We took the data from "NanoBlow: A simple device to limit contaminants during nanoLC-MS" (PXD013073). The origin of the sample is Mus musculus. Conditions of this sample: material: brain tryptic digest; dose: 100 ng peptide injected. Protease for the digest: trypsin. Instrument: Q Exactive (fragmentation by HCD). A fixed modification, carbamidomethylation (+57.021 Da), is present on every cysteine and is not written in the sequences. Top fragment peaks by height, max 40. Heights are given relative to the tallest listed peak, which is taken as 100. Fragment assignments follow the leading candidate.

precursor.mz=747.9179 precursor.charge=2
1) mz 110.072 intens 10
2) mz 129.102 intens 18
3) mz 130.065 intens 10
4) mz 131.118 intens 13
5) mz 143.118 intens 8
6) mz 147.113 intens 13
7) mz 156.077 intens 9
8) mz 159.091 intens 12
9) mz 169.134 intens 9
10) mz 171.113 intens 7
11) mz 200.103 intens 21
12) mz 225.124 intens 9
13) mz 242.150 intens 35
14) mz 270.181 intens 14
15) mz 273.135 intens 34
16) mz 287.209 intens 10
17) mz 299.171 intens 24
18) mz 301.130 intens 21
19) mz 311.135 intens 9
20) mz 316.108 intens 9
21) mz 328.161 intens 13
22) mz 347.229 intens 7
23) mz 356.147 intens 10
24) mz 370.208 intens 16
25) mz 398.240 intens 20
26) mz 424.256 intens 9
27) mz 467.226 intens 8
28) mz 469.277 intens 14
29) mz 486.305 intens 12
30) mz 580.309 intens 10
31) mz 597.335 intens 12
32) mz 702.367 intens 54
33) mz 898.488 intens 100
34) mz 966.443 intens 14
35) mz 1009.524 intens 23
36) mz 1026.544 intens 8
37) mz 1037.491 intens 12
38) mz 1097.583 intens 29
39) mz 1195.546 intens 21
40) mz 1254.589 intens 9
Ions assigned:
m/z 147.113: y1
m/z 347.229: y3
m/z 702.367: y6
m/z 898.488: y8
m/z 1026.544: y9
m/z 1097.583: y10
m/z 270.181: b3
m/z 398.240: b4
m/z 469.277: b5
m/z 597.335: b6
m/z 1009.524: y9-NH3
m/z 580.309: b6-NH3
m/z 129.102: a2
m/z 143.118: GL-CO internal
m/z 171.113: GL internal
m/z 200.103: QA internal
m/z 242.150: LQ internal
m/z 299.171: GLQ internal
m/z 328.161: QAQ internal
m/z 356.147: PEE internal
m/z 370.208: GLQA internal
First choice: VGLQAQPVPEETVK
Estimated confidence: secure
Chemical formula: C66H111N17O22; Calculated mass: 1493.8090 Da; Matched intensity: 66%; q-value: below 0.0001; Source protein: Ankyrin-3 (Ank3, G5E8K5); Taxon: Mus musculus; Neutral mass: 1493.821 Da